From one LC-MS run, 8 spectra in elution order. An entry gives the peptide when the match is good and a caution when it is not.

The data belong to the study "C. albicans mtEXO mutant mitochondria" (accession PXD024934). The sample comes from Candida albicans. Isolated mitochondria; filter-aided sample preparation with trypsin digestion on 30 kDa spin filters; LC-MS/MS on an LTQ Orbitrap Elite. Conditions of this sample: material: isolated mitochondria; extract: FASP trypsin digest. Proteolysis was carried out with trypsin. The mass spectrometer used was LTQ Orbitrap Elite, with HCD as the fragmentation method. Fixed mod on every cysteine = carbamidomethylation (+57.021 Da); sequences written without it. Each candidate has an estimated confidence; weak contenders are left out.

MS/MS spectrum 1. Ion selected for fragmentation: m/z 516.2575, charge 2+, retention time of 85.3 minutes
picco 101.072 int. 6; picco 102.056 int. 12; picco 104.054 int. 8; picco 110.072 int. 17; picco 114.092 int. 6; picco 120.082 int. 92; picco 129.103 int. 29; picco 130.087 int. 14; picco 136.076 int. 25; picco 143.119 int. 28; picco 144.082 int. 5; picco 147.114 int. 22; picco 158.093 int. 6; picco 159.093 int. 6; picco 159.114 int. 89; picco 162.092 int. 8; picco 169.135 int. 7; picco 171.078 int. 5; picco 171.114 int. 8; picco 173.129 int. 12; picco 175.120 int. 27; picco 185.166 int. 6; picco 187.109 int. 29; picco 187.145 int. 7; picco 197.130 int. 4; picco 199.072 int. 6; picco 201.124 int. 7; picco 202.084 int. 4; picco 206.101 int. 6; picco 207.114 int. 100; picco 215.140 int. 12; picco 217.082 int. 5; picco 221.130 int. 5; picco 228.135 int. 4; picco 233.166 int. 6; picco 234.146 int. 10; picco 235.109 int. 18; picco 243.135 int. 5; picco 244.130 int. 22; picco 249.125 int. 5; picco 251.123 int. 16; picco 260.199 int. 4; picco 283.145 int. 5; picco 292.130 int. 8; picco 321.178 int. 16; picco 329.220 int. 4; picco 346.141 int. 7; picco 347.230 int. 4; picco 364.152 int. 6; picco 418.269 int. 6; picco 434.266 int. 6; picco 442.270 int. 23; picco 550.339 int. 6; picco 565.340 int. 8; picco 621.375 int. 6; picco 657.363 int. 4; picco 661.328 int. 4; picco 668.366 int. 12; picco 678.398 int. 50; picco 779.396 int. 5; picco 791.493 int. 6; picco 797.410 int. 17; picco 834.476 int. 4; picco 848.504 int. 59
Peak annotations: y1+ = 147.114, y2+ = 234.146, y3+ = 321.178, y4+ = 434.266, y6+ = 668.366, y7+ = 797.410, b2+ = 235.109, b3+ = 364.152, y1-H2O+ = 129.103, y1-NH3+ = 130.087, y7-H2O+ = 779.396, b3-H2O+ = 346.141, a2+ = 207.114, Imm-E = 102.056, Imm-F = 120.082
Candidates:
  SFESFLSSK, probability 99%
Bond coverage: 6 of 8 | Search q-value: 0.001 | Organism: Candida albicans | Residues whose order the peaks leave open: S1-F2, S4-F5

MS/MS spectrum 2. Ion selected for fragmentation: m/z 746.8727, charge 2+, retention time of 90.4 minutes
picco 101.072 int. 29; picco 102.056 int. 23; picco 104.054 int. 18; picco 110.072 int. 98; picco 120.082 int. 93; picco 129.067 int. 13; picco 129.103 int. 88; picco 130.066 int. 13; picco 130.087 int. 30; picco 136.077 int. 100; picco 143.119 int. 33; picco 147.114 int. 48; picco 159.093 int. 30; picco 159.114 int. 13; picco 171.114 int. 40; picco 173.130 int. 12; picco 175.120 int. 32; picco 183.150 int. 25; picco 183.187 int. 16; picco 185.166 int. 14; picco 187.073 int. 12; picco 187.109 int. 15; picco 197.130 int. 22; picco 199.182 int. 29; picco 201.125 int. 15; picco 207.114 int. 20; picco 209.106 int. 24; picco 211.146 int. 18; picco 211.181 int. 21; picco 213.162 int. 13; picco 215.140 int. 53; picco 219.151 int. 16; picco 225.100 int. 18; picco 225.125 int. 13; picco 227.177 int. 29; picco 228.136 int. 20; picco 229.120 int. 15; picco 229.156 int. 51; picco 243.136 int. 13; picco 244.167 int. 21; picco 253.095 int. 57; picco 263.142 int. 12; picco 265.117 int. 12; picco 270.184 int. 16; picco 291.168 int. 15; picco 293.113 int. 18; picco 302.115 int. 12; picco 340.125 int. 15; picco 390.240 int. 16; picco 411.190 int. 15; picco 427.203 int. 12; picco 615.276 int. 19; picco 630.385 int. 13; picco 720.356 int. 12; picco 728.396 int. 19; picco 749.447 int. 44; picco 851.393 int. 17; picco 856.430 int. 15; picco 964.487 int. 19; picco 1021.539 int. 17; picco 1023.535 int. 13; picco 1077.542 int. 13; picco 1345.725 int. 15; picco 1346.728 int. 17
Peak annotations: y1+ = 147.114, y3+ = 291.168, y4+ = 390.240, y7+ = 720.356, y8+ = 851.393, y9+ = 964.487, b2+ = 243.136, y1-H2O+ = 129.103, y1-NH3+ = 130.087, y2-NH3+ = 187.109, b2-H2O+ = 225.125, b4-H2O+ = 411.190, a1+ = 102.056, a2+ = 215.140, Imm-M = 104.054
Candidates:
  EIADVLMENSVSGK selected as M+1, probability 99%
Bond coverage: 7 of 13 | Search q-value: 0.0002 | Organism: Candida albicans | Residues whose order the peaks leave open: E1-I2, A3-V5, E8-S10, S12-G13

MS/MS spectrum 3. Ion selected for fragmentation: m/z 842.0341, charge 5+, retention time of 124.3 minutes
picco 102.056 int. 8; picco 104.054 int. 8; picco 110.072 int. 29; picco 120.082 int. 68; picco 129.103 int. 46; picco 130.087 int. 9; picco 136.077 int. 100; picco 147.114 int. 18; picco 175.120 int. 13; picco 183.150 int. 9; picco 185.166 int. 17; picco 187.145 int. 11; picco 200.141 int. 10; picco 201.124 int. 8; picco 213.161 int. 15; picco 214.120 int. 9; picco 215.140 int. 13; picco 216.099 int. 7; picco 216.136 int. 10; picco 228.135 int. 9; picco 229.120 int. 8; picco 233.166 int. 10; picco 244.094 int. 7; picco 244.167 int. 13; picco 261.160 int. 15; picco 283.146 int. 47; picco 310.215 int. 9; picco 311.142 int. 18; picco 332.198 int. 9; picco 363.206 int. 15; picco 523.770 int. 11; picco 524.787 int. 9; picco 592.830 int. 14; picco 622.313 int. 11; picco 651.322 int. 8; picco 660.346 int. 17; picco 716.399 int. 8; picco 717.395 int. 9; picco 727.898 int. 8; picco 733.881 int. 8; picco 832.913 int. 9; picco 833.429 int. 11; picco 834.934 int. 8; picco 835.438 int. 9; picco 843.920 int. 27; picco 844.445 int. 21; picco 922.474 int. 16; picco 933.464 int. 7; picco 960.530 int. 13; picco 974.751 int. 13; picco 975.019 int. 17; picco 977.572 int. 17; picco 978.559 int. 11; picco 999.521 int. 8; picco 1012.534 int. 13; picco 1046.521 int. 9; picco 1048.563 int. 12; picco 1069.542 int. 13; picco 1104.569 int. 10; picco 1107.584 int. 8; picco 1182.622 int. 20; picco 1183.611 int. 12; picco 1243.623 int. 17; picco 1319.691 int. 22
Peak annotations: y1+ = 175.120, y10+ = 1012.534, y12+ = 1182.622, y13+ = 1319.691, y13++ = 660.346, y19++ = 977.572, b2+ = 311.142, a2+ = 283.146, internal GLG = 228.135, internal PIV = 310.215, Imm-E = 102.056, Imm-H = 110.072, Imm-F = 120.082, Imm-Y = 136.077
Candidates:
  YFTNEELAELHQEDSTSEKPIVVIIHGLGGGSHESLIR selected as M+1, probability 55%

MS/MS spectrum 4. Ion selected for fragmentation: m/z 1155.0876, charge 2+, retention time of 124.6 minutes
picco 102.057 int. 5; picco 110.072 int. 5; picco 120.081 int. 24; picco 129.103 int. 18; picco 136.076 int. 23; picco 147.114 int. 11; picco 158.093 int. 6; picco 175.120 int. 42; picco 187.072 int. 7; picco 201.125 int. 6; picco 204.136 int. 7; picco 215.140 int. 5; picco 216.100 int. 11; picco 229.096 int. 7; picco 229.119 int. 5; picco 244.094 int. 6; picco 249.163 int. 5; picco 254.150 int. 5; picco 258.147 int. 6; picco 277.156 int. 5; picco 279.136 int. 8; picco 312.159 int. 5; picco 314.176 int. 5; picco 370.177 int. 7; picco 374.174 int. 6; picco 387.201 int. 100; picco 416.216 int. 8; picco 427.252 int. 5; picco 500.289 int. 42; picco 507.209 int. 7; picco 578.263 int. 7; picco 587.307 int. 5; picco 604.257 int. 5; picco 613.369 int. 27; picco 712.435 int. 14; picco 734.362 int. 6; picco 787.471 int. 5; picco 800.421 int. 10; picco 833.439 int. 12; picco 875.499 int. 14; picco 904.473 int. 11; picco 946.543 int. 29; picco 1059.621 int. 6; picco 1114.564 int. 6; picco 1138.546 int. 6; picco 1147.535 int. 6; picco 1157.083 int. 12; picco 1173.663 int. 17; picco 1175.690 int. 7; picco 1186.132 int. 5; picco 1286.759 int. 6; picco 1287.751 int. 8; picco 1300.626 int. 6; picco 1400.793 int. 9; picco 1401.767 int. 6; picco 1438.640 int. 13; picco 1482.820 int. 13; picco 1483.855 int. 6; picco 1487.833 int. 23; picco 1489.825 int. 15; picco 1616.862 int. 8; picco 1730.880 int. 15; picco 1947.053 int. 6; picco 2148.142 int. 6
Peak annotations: y1+ = 175.120, y3+ = 387.201, y4+ = 500.289, y5+ = 613.369, y6+ = 712.435, y7+ = 875.499, y8+ = 946.543, y9+ = 1059.621, y10+ = 1173.663, y11+ = 1286.759, y12+ = 1400.793, y13+ = 1487.833, y14+ = 1616.862, y15+ = 1730.880, b5+ = 578.263, y1-NH3+ = 158.093, y3-NH3+ = 370.177, y14-NH3++ = 800.421, internal TN = 216.100, internal NN = 229.096, internal NE = 244.094, Imm-E = 102.057, Imm-F = 120.081, Imm-Y = 136.076, y11+ iso1 = 1287.751
Candidates:
  FTNNTNESNLNIAYVIIPDR selected as M+1, probability 95%
Bond coverage: 14 of 19 | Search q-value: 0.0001 | Organism: Candida albicans | Residues whose order the peaks leave open: F1-T5, P18-D19

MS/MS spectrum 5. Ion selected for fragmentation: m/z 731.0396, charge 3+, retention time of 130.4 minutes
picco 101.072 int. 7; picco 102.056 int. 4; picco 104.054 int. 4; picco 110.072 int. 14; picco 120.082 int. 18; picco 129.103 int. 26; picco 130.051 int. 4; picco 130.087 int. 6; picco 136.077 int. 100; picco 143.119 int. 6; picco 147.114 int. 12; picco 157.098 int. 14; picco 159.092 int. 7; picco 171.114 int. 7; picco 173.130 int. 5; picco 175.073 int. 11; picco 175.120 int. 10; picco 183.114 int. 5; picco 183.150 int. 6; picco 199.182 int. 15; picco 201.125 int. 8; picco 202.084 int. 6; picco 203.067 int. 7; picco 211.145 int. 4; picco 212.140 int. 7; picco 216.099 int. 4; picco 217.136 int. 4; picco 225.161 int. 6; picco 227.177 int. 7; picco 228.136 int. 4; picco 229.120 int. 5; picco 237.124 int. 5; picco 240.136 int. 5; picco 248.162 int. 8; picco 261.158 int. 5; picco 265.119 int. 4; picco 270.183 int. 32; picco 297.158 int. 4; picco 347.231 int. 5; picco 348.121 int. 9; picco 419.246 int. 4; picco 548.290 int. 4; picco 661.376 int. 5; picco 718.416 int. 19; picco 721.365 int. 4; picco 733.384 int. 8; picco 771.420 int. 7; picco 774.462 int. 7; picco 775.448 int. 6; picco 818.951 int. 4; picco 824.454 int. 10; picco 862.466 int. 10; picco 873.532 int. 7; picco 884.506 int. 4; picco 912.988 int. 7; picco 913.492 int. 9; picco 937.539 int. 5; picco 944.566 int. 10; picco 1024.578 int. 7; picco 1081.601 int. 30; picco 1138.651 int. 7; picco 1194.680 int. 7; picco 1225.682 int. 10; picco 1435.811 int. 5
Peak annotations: y1+ = 175.120, y3+ = 419.246, y4+ = 548.290, y5+ = 661.376, y6+ = 774.462, y7+ = 873.532, y8+ = 944.566, y10+ = 1138.651, y11+ = 1225.682, y13+ = 1435.811, y13++ = 718.416, y15++ = 818.951, y16++ = 862.466, y17++ = 912.988, b2+ = 203.067, b3-H2O+ = 348.121, a2+ = 175.073, internal AV-CO = 143.119, internal AV = 171.114, internal LS-CO = 173.130, internal LS-H2O = 183.114, internal PL-CO = 183.150, internal LL-CO = 199.182, internal LS = 201.125, internal SN = 202.084, internal PL = 211.145, internal LL = 227.177, internal YT-CO = 237.124, internal YT = 265.119, Imm-E = 102.056, Imm-M = 104.054, Imm-H = 110.072, Imm-Y = 136.077, y17++ iso1 = 913.492
Candidates:
  DSYTSSNPLSGHAVLLEIMR selected as M+1, probability 99%
Bond coverage: 14 of 19 | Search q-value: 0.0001 | Organism: Candida albicans | Residues whose order the peaks leave open: D1-S2, S6-N7, P8-L9, G11-H12, I18-M19

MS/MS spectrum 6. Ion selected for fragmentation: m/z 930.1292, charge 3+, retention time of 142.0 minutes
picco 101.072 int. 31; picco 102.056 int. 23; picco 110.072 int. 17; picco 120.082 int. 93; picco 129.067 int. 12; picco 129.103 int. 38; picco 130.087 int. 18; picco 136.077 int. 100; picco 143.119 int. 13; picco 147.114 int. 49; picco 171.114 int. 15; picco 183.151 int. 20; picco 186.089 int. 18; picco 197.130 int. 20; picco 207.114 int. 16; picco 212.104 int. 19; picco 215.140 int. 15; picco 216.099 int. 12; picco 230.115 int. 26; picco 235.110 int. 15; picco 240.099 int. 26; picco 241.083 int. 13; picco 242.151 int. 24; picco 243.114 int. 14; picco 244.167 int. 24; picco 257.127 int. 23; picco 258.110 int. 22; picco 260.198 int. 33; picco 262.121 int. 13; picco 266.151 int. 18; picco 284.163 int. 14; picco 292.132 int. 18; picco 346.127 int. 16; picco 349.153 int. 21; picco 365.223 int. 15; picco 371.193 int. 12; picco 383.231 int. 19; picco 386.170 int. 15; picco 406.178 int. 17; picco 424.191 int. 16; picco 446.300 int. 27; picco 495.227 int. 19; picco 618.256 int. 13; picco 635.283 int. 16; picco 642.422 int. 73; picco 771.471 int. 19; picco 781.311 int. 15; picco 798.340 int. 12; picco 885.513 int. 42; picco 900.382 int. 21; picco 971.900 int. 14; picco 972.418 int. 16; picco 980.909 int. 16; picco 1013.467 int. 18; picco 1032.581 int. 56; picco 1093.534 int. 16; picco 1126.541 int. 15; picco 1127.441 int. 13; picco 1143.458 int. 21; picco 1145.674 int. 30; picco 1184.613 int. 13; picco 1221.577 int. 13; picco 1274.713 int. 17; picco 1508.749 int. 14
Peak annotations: y1+ = 147.114, y2+ = 260.198, y4+ = 446.300, y6+ = 642.422, y7+ = 771.471, y8+ = 885.513, y9+ = 1032.581, y10+ = 1145.674, y11+ = 1274.713, b2+ = 235.110, b3+ = 349.153, b6+ = 635.283, b7+ = 798.340, b10+ = 1143.458, y1-H2O+ = 129.103, y1-NH3+ = 130.087, y4-NH3++ = 215.140, b6-NH3+ = 618.256, b7-NH3+ = 781.311, a2+ = 207.114, internal AN = 186.089, internal PV = 197.130, internal NT = 216.099, internal QE-CO = 230.115, internal QE-H2O = 240.099, internal IQ = 242.151, internal QQ = 257.127, internal QE = 258.110, internal FN = 262.121, internal PVS-H2O = 266.151, internal PVS = 284.163, internal SEE = 346.127, internal EIQ = 371.193, internal PVSV = 383.231, internal QQE = 386.170, Imm-Q = 101.072, Imm-E = 102.056, Imm-F = 120.082, Imm-Y = 136.077
Candidates:
  YANANTYSEEIQQELFNEPVSVIK selected as M+2, probability 98%
Bond coverage: 14 of 23 | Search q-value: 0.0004 | Organism: Candida albicans | Residues whose order the peaks leave open: Y1-A2, A4-T6, S8-E10, I11-Q13, P19-V20, S21-V22

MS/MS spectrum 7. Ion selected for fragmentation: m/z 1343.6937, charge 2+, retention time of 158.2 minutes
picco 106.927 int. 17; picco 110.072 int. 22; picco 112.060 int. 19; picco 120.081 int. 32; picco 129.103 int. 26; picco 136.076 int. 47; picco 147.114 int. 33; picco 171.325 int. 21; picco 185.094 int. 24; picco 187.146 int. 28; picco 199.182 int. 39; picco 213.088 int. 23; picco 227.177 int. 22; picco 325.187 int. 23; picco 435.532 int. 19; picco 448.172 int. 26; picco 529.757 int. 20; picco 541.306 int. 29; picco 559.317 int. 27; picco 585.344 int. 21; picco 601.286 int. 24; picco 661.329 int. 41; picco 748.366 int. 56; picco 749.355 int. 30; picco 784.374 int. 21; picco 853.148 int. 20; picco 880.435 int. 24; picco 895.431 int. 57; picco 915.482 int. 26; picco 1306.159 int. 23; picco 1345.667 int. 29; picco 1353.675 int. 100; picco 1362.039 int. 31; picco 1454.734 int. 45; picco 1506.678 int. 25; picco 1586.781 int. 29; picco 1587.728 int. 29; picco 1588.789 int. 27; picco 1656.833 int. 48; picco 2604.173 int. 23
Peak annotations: y1+ = 147.114, y6+ = 661.329, y7+ = 748.366, y8+ = 895.431, y12+ = 1353.675, y13+ = 1454.734, y15+ = 1656.833, b2+ = 227.177, b6+ = 559.317, b9+ = 915.482, y1-H2O+ = 129.103, y14-H2O++ = 784.374, b6-H2O+ = 541.306, a2+ = 199.182, Imm-F = 120.081
Candidates:
  LITSSGLQDIAMTPTFLFSNANTNK selected as M+2, probability 90%
Bond coverage: 10 of 24 | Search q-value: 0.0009 | Organism: Candida albicans | Residues whose order the peaks leave open: T3-G6, L7-D9, A11-M12, P14-L17, N20-N24

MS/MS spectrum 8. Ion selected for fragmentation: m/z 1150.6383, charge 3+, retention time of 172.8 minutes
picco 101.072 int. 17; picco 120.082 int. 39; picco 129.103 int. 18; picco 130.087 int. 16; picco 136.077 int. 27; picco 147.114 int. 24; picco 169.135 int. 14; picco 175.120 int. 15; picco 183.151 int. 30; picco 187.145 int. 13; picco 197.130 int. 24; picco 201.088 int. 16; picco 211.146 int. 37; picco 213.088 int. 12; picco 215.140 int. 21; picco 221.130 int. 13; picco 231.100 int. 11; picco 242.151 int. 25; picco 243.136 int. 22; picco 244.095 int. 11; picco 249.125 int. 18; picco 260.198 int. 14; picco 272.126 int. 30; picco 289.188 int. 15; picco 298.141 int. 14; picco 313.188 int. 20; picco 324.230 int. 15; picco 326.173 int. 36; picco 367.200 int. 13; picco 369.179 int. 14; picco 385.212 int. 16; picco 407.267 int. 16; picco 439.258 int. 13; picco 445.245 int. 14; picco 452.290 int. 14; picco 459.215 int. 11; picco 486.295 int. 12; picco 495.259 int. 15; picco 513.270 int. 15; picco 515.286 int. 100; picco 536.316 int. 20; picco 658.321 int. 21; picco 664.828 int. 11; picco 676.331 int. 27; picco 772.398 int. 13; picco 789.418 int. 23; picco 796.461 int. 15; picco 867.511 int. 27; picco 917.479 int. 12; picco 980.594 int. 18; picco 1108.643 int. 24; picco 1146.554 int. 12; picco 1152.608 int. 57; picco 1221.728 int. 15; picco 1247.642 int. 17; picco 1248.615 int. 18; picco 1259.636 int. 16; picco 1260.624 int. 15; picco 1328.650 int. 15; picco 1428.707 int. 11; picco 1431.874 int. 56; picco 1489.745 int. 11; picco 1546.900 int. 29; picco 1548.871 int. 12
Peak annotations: y1+ = 147.114, y2+ = 260.198, y3+ = 407.267, y4+ = 536.316, y6+ = 796.461, y7+ = 867.511, y8+ = 980.594, y9+ = 1108.643, y10+ = 1221.728, y12+ = 1431.874, y13+ = 1546.900, b2+ = 201.088, b3+ = 272.126, b4+ = 385.212, b5+ = 513.270, b6+ = 676.331, b7+ = 789.418, b8+ = 917.479, b10+ = 1146.554, b11+ = 1259.636, y1-H2O+ = 129.103, y1-NH3+ = 130.087, b4-H2O+ = 367.200, b5-H2O+ = 495.259, b6-H2O+ = 658.321, b7-NH3+ = 772.398, b12-H2O+ = 1328.650, b13-NH3+ = 1428.707, internal PL-CO = 183.151, internal TL-CO = 187.145, internal TL-H2O = 197.130, internal PL = 211.146, internal DP = 213.088, internal TL = 215.140, internal ET = 231.100, internal LQ = 242.151, internal IE = 243.136, internal QD = 244.095, internal ALQ = 313.188, internal PLI = 324.230, internal LDP = 326.173, internal LDPL = 439.258, internal PLIQ = 452.290, internal ETLD = 459.215, Imm-Q = 101.072, Imm-F = 120.082, Imm-Y = 136.077
Candidates:
  EAALQYIQDNISVIETLDPLIQLAFIEFIK selected as M+2, probability 99%
Bond coverage: 20 of 29 | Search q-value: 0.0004 | Organism: Candida albicans | Residues whose order the peaks leave open: E1-A2, D9-N10, S12-L17, P19-L20, F25-I26